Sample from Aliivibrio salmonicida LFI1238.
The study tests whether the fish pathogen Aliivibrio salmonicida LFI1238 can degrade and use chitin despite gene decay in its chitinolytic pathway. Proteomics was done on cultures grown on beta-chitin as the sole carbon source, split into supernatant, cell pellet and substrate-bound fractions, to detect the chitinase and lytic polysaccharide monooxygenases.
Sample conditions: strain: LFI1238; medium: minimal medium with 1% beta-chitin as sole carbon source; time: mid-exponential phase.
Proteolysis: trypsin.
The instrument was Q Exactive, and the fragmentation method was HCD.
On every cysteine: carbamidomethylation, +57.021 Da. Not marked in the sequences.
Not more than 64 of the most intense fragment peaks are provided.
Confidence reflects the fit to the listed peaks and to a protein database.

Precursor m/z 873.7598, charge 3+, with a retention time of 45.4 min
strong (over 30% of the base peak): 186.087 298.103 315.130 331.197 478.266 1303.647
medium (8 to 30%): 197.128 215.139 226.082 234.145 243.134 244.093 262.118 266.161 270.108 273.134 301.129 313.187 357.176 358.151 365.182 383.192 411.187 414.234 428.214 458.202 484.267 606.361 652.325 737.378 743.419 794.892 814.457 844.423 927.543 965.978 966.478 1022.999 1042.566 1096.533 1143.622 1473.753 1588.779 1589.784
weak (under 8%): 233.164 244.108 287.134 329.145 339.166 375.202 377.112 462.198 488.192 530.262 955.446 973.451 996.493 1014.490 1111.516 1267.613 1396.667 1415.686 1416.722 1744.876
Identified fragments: 234.145 is y2, 331.197 is y3, 478.266 is y4, 606.361 is y5, 743.419 is y6, 814.457 is y7, 927.543 is y8, 1042.566 is y9, 1143.622 is y10, 1303.647 is y11, 652.325 is y11++, 1416.722 is y12, 1473.753 is y13, 737.378 is y13++, 1588.779 is y14, 794.892 is y14++, 844.423 is y15++, 1744.876 is y16, 965.978 is y17++, 1022.999 is y18++, 1096.533 is y19++, 186.087 is b2, 315.130 is b3, 428.214 is b4, 313.187 is y3-H2O, 1014.490 is y18-NH3++, 298.103 is b3-NH3, 411.187 is b4-NH3, 287.134 is a3, 215.139 is EL-CO internal, 226.082 is NE-H2O internal, 243.134 is EL internal, 244.093 is NE internal, 244.108 is WG internal, 262.118 is FN internal, 266.161 is HK internal, 273.134 is NW-CO internal, 301.129 is NW internal, 329.145 is GVDG internal, 339.166 is NEL-H2O internal, 357.176 is NEL internal, 358.151 is NWG internal, 375.202 is LFN internal, 377.112 is CTD internal, 458.202 is WGVD internal, 484.267 is AHKF internal, 966.478 is y17++ M+1, 1589.784 is y14 M+1
ID: ANELFNWGVDGICTDIAHKFPSK (confidence 99%)
Mods: only the fixed ones; Molecular formula: C118H175N31O35S; Share of listed intensity explained: 87%; Backbone bonds with an ion: 20 of 22; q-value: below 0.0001; Taxon: Aliivibrio salmonicida; Observed mass: 2618.258 Da; Residues the ladder does not order: A1-N2, S22-K23